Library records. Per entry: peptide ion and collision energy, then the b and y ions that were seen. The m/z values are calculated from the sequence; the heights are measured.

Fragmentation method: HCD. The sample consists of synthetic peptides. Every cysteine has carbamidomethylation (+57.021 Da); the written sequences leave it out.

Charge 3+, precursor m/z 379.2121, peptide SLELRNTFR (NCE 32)
175.119 291 <y1> / 201.123 95 <b2> / 322.187 67 <y2> / 330.166 20 <b3> / 347.193 48 <y5(2+)>
403.735 607 <y6(2+)> / 423.235 74 <y3> / 468.257 999 <y7(2+)> / 524.799 191 <y8(2+)> / 537.278 175 <y4>
599.351 2 <b5> / 693.379 2 <y5>

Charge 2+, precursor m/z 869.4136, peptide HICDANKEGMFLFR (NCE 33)
175.119 638 <y1> / 251.150 779 <b2> / 526.208 193 <b4> / 744.342 281 <y12(2+)> / 770.402 352 <y6>
800.884 211 <y13(2+)> / 899.444 277 <y7> / 1212.619 453 <y10> / 1327.646 168 <y11> / 1487.677 999 <y12>

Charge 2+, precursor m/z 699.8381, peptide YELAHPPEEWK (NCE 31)
147.113 102 <y1> / 293.113 344 <b2> / 333.192 187 <y2> / 393.195 24 <y6(2+)> / 406.197 152 <b3>
461.725 75 <y7(2+)> / 462.235 40 <y3> / 469.224 3 <b8(2+)> / 477.234 45 <b4> / 497.243 22 <y8(2+)>
533.746 5 <b9(2+)> / 553.785 95 <y9(2+)> / 591.277 14 <y4> / 614.293 217 <b5> / 618.306 36 <y10(2+)>
626.785 4 <b10(2+)> / 688.330 121 <y5> / 711.346 20 <b6> / 785.383 999 <y6> / 808.399 3 <b7>
922.442 134 <y7> / 937.441 29 <b8> / 993.479 68 <y8> / 1066.484 128 <b9> / 1106.563 66 <y9>
1235.605 12 <y10> / 1252.563 33 <b10>

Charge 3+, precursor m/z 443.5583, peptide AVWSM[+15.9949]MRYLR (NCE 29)
171.113 141 <b2> / 175.119 97 <y1> / 288.203 13 <y2> / 357.192 9 <b3> / 443.225 98 <y6(2+)>
444.224 8 <b4> / 451.266 9 <y3> / 486.741 308 <y7(2+)> / 579.781 999 <y8(2+)> / 629.315 36 <y9(2+)>

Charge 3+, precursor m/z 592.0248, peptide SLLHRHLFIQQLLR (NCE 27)
175.119 262 <y1> / 201.123 450 <b2> / 288.203 49 <y2> / 372.717 260 <b6(2+)> / 401.287 88 <y3>
429.259 619 <b7(2+)> / 451.266 65 <b4> / 459.282 65 <y7(2+)> / 502.793 836 <b8(2+)> / 529.346 243 <y4>
559.335 303 <b9(2+)> / 584.353 159 <y9(2+)> / 623.364 160 <b10(2+)> / 657.404 728 <y5> / 662.404 332 <y10(2+)>
687.394 145 <b11(2+)> / 730.933 999 <y11(2+)> / 743.936 122 <b12(2+)> / 744.426 339 <b6> / 770.488 478 <y6>
800.478 76 <b13(2+)> / 857.510 75 <b7> / 917.557 523 <y7> / 1030.641 82 <y8>

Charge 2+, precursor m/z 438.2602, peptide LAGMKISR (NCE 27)
175.119 43 <y1> / 185.128 199 <b2> / 242.150 149 <b3> / 252.169 43 <y4(2+)> / 262.151 59 <y2>
317.689 39 <y5(2+)> / 346.200 597 <y6(2+)> / 373.190 15 <b4> / 375.235 193 <y3> / 381.718 999 <y7(2+)>
501.285 14 <b5> / 503.330 304 <y4> / 614.369 16 <b6> / 634.370 87 <y5> / 691.392 754 <y6>
701.401 13 <b7> / 762.429 268 <y7>